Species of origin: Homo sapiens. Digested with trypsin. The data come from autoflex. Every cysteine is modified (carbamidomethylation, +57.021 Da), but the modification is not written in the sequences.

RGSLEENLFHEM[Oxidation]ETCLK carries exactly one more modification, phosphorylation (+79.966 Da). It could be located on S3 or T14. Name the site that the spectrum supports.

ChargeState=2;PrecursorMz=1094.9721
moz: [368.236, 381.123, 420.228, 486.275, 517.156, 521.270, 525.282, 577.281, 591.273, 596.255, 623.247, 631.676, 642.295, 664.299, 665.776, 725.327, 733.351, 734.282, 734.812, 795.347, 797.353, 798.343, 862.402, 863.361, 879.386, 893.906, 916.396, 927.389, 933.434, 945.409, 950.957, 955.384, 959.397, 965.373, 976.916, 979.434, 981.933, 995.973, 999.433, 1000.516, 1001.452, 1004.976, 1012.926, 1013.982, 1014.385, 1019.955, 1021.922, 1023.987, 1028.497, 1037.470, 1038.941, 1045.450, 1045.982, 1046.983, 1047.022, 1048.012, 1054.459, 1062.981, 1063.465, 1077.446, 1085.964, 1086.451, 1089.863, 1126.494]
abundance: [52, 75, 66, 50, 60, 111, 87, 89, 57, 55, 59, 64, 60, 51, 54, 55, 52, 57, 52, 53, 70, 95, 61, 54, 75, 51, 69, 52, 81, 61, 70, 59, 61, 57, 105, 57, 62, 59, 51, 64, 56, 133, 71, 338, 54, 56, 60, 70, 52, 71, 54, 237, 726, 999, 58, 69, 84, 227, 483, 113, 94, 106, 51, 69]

S3 bears the modification, and the peptide is RGS[Phospho]LEENLFHEM[Oxidation]ETCLK. For b3 at 381.123, y4 at 521.270 and y8 at 1063.465, S3 gives a match and placement on T14 gives none.

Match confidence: very strong
Peak identities:
* 420.228 = y3
* 521.270 = y4
* 797.353 = y6
* 1063.465 = y8
* 381.123 = b3
* 623.247 = b5
* 979.434 = b8
* 1126.494 = b9
* 965.373 = b15^2+
* 1021.922 = b16^2+
* 733.351 = y6-CH4SO
* 862.402 = y7-CH4SO
* 1045.450 = y8-H2O
* 525.282 = b5-H3PO4
* 734.282 = b6-H2O
* 1028.497 = b9-H3PO4
* 916.396 = b15-H3PO4^2+
* 1012.926 = b16-H2O^2+
* 1045.982 = p-H3PO4^2+
* 1062.981 = p-CH4SO^2+
* 1085.964 = p-H2O^2+
* 1086.451 = p-NH3^2+